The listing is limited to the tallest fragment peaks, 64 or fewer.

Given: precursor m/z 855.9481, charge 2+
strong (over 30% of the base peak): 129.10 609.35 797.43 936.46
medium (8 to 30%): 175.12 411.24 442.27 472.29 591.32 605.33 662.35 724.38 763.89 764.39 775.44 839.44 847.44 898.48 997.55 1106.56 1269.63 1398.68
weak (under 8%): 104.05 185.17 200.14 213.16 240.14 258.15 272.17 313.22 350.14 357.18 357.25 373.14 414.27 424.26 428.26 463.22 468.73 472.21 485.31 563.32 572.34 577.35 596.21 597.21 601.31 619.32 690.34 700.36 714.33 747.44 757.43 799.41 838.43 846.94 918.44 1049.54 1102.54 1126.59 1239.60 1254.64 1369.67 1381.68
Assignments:
- y1, 175.12
- y4, 472.29
- y5, 609.35
- y6, 724.38
- y8, 936.46
- y8²⁺, 468.73
- y9, 1049.54
- y10, 1106.56
- y11, 1269.63
- y12, 1398.68
- y13²⁺, 763.89
- y14²⁺, 799.41
- b3, 313.22
- b4, 442.27
- b5, 605.33
- b6, 662.35
- b7, 775.44
- b10, 1102.54
- b11, 1239.60
- b4-H2O, 424.26
- b7-H2O, 757.43
- a4, 414.27
- a7, 747.44
- precursor-H2O²⁺, 846.94
- int(AK), 200.14
- int(KE-H2O), 240.14
- int(KE), 258.15
- int(EYG), 350.14
- int(EYGI), 463.22
- y13²⁺ isotope, 764.39
- precursor-H2O²⁺ isotope, 847.44
Leading candidate: LAKEYGIPDDHPSLR (prob. 99%)
Elemental formula: C76H119N21O24; Theoretical neutral mass: 1709.8737 Da; Precursor error: +4.7 ppm; Share of listed intensity explained: 64%; Cleavages seen: 11 of 14; Source protein: DUF302 domain-containing protein (DVU_0276, Q72FD8); Position in protein: 100-114; Taxon: Nitratidesulfovibrio vulgaris

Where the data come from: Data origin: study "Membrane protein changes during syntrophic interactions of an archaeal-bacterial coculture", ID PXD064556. Organisms in this study: Nitratidesulfovibrio vulgaris str. Hildenborough and Methanococcus maripaludis S2. Sample details: material: whole cells; medium: CCMA medium, anaerobic, 37 °C; time: stationary phase. Enzyme: trypsin. For these measurements the instrument was Orbitrap Exploris 480 and fragmentation was done by HCD.